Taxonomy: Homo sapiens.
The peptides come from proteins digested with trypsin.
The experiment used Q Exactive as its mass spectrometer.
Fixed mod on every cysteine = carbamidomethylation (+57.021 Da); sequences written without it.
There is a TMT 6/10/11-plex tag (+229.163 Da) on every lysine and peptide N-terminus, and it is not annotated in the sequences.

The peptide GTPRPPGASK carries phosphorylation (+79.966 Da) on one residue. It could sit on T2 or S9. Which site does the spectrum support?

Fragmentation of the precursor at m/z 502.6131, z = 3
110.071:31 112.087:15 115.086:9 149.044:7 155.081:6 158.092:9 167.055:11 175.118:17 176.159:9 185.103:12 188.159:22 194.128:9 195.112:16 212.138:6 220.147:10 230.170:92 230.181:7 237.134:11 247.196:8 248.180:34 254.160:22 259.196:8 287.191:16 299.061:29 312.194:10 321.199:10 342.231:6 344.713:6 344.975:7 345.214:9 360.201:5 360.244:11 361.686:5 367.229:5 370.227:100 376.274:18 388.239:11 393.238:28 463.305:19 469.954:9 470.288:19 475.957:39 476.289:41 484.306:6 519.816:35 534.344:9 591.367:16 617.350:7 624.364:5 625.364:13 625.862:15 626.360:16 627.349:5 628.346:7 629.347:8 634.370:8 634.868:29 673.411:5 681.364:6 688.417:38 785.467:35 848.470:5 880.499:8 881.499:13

Evidence: y8²⁺ at 519.816, y5 at 688.417 and y6 at 785.467. Fits T2. Does not fit S9. Site = T2; peptide = GT[Phospho]PRPPGASK.

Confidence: very strong
Peak annotations: 112.087: imm(R-NH3); 230.170: whole tag; 259.196: a1; 287.191: b1; 312.194: b4-H3PO4²⁺; 344.713: y5²⁺; 370.227: b2-H3PO4; 376.274: y1; 393.238: y6²⁺; 463.305: y2; 469.954: precursor-H3PO4³⁺; 519.816: y8²⁺; 534.344: y3; 591.367: y4; 688.417: y5; 785.467: y6